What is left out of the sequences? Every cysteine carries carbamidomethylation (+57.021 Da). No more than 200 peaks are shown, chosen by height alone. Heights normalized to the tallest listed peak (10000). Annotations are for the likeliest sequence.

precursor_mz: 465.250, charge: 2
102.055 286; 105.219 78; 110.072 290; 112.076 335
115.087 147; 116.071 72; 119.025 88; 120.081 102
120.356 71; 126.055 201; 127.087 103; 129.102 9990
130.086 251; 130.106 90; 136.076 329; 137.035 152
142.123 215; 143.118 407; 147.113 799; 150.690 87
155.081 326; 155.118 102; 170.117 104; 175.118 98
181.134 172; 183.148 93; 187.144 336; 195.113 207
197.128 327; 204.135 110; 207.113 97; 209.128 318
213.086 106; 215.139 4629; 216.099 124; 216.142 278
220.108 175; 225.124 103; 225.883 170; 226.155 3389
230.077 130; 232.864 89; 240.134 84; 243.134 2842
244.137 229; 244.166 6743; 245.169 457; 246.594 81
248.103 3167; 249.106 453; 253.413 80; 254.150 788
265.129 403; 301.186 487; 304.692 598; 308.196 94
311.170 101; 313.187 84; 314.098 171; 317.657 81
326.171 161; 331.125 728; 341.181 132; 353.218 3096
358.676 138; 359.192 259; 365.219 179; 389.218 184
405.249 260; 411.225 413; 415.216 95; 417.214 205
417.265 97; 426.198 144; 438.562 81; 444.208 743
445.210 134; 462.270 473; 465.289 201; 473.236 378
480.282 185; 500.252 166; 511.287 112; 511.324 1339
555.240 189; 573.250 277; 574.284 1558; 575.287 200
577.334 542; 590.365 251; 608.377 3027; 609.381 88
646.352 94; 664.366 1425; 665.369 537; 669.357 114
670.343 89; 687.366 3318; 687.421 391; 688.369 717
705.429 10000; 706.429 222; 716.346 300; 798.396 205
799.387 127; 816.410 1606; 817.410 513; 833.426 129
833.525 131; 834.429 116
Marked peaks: y1 +K (147.113), y2 +P (244.166), y3 +D (359.192), y4 +N (473.236), y5 +T (574.284), y6 +I (687.366), y7 +E (816.410), b2 +IE (243.134), y1-H2O (129.102), y1-NH3 (130.086), y2-H2O (226.155), y3-H2O (341.181), y6-H2O (669.357), y6-NH3 (670.343), y7-H2O (798.396), y7-NH3 (799.387), b2-H2O (225.124), a2 (215.139), int TND (331.125), int ITND (444.208), immonium E (102.055), y1-H2O+i (130.106), a2+i (216.142), b2+i (244.137), y2+i (245.169), int ITND+i (445.210), y5+i (575.287), y6+i (688.369), y7+i (817.410)
Best match: IEITNDPK
Assignment confidence: 99%
Other candidates: none
Chemical formula: C40H68N10O15
Bond coverage: 7 of 7
Observed mass: 928.485 Da

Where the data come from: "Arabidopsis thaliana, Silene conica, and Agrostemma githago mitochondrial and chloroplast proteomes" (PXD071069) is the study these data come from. Experimental condition: organism: Arabidopsis thaliana; strain: Col-0; material: purified chloroplasts from rosette leaves; time: about 9 weeks after sowing; medium: potting mix, short day (10 h light); extract: PreOmics iST lysis, S-trap tryptic digest. Proteins were proteolysed with trypsin. Acquired on Q Exactive HF with HCD.